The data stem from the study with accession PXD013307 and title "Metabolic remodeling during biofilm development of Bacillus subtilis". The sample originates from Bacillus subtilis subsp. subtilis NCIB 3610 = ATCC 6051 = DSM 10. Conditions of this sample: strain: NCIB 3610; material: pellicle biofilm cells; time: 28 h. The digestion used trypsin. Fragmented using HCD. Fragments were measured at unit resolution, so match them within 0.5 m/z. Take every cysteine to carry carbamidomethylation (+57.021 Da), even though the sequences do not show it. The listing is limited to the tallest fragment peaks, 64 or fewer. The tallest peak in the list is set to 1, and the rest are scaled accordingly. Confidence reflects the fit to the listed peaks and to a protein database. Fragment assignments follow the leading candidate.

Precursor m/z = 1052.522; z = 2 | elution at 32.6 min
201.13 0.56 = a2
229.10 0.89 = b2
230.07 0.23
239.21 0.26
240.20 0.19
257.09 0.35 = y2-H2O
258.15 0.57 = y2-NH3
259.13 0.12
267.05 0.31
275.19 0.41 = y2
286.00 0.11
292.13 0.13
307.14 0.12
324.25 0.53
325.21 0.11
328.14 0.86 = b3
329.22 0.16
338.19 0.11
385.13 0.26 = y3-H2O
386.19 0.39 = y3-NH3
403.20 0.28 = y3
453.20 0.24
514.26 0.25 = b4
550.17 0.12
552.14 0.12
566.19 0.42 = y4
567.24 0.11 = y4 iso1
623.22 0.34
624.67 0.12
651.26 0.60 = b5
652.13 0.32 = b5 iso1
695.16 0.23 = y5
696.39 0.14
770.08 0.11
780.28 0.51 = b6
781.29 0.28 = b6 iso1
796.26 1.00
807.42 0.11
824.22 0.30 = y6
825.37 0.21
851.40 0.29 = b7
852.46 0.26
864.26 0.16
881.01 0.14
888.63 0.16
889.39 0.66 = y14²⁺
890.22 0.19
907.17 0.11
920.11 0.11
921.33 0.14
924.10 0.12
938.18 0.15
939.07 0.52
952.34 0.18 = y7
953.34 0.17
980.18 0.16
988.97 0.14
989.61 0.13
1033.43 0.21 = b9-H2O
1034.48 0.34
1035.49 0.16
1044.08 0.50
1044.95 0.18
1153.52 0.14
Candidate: DIVWHEASITKEEYQQK (prob. 99%)
Calculated monoisotopic mass: 2103.0273 Da
Bond coverage: 12 of 16
Source protein: Probable adenylyl-sulfate kinase (cysC, O34577)
Protein positions: 5-21
Protein's organism: Bacillus subtilis
Precursor neutral mass: 2103.029 Da
Stretches of unproven order: D1-I2, S8-T10, Q16-K17